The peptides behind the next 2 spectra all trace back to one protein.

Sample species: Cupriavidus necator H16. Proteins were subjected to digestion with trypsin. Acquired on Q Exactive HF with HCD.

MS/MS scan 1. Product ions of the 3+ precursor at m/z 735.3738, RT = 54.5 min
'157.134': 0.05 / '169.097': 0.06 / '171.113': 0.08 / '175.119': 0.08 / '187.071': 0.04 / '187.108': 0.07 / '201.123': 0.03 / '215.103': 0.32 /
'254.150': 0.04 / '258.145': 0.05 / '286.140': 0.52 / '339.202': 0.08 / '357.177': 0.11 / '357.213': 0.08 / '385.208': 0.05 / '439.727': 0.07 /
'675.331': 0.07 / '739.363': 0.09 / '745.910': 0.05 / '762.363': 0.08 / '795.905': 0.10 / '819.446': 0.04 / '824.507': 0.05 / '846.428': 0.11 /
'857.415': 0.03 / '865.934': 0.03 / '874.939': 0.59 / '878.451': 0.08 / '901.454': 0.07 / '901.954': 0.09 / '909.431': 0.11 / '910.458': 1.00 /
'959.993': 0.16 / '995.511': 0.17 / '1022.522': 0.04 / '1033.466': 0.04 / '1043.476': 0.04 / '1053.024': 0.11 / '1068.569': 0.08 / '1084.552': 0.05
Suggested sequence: VDAVAGTLQWLGDEREFAAR
Conf.: high, 99%
Other candidates: none close
Fragment assignments: y16++ 910.458; y15++ 874.939; b3+ 286.140; b2+ 215.103; y18++ 995.511; y17++ 959.993; y19++ 1053.024; y14++ 846.428; internal DAVA 357.177; y13++ 795.905; y16-H2O++ isotope 901.954; y12++ 739.363; a4+ 357.213; y1+ 175.119; y7+ 878.451; internal AV 171.113; a2+ 187.108; y7++ 439.727; y16-H2O++ 901.454; y11++ 675.331; b4+ 385.208; a3+ 258.145; internal DA 187.071; y9-NH3+ 1033.466; y15-H2O++ 865.934

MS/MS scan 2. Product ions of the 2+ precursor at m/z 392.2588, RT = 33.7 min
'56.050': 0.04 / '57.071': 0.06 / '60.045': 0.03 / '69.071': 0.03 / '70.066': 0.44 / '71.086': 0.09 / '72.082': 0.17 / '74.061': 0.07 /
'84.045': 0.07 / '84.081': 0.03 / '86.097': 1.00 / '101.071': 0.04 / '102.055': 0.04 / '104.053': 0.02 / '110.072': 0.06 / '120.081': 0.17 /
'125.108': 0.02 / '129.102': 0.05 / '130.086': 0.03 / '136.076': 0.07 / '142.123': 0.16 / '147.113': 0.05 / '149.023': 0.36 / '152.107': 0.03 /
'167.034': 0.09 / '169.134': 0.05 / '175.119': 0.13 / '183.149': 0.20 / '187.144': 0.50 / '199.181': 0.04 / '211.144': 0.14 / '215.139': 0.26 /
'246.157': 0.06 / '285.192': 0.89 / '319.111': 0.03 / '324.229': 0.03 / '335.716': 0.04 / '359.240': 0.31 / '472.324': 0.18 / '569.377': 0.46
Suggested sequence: ITPLLAR
Conf.: high, 99%
Other candidates: none close
Fragment assignments: imm L/I 86.097; y5++ 285.192; a2+ 187.144; y5+ 569.377; imm P 70.066; y3+ 359.240; b2+ 215.139; internal PL-CO 183.149; y4+ 472.324; internal PL 211.144; y1+ 175.119; imm T 74.061; y2+ 246.157; y6++ 335.716; internal PLL 324.229

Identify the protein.
Phosphogluconate dehydratase (edd1, Q0KCF2).

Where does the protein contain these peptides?
ITPLLAR (333-339), VDAVAGTLQWLGDEREFAAR (550-569).

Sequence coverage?
27/631 residues (4%).